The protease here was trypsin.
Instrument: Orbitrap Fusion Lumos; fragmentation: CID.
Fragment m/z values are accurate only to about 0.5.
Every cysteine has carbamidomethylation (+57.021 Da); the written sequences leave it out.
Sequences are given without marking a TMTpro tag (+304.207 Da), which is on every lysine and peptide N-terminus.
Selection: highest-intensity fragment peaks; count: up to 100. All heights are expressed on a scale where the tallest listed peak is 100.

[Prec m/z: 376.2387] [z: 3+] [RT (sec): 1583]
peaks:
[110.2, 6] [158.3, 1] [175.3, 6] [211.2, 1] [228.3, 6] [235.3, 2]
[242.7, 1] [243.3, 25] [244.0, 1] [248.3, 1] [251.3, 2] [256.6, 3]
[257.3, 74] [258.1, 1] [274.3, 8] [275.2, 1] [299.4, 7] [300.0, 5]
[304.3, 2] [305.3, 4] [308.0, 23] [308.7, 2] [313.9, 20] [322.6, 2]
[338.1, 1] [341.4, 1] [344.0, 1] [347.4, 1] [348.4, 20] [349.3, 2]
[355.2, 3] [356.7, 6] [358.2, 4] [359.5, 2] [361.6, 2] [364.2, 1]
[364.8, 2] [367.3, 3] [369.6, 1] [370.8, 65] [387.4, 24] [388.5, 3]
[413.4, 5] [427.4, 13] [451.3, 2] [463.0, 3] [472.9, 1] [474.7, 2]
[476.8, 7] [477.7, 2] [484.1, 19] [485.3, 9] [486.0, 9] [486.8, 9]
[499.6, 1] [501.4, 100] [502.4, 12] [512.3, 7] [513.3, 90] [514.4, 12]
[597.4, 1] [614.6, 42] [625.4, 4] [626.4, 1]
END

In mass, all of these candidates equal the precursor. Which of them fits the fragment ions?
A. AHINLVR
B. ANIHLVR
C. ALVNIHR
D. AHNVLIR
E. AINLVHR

Choice A, AHINLVR.

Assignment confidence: 0.99
Fragment assignments: imm(H) = 110.2, y1 = 175.3, b2^2 or y2-NH3 = 257.3, y2 = 274.3, y5^2 = 308.0, b3^2 = 313.9, a1 = 348.4, y3 = 387.4, y3 iso1 = 388.5, b5^2 = 427.4, b6^2 = 476.8, y4 = 501.4, y4 iso1 = 502.4, b2 = 513.3, b2 iso1 = 514.4, y5 = 614.6